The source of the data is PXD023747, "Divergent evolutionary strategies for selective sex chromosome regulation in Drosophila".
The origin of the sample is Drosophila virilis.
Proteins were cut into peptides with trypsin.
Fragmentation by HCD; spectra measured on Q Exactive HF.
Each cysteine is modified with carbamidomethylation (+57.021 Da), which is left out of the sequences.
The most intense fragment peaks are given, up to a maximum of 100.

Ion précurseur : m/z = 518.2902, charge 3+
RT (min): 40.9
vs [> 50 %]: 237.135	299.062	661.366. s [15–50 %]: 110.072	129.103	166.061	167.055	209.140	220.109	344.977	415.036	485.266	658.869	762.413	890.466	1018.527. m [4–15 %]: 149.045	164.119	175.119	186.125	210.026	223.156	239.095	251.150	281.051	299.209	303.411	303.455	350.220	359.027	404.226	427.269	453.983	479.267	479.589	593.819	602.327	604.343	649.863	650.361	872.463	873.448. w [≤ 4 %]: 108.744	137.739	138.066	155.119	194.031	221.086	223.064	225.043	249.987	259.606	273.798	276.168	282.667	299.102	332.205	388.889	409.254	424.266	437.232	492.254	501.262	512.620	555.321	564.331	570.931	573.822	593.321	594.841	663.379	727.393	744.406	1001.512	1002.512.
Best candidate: VHLGKQQTGSIQTR, probability 99%
Mods: none
Calculated mass: 1551.8481 Da
Neutral mass: 1551.849 Da
Residues the ladder does not order: S10-I11
Identified fragments: 237.14 -> b_2 | 661.37 -> y_6 | 762.41 -> y_7 | 110.07 -> immonium H | 658.87 -> y_12++ | 485.27 -> y_13+++ | 890.47 -> y_8 | 1018.53 -> y_9 | 209.14 -> a_2 | 602.33 -> y_11++ | 186.13 -> int GK | 404.23 -> y_3 | 350.22 -> b_3 | 604.34 -> y_5 | 251.15 -> int HL | 427.27 -> int LGKQ | 650.36 -> y_12-NH3++ | 593.82 -> y_11-NH3++ | 873.45 -> y_8-NH3 | 223.16 -> int HL-CO | 649.86 -> y_12-H2O++ | 175.12 -> y_1 | 872.46 -> y_8-H2O | 299.21 -> int LGK | 573.82 -> y_10++ | 593.32 -> y_11-H2O++ | 276.17 -> y_2 | 1001.51 -> y_9-NH3 | 727.39 -> y_13++ | 744.41 -> y_7-H2O | 512.62 -> p-NH3+++ | 332.21 -> b_6++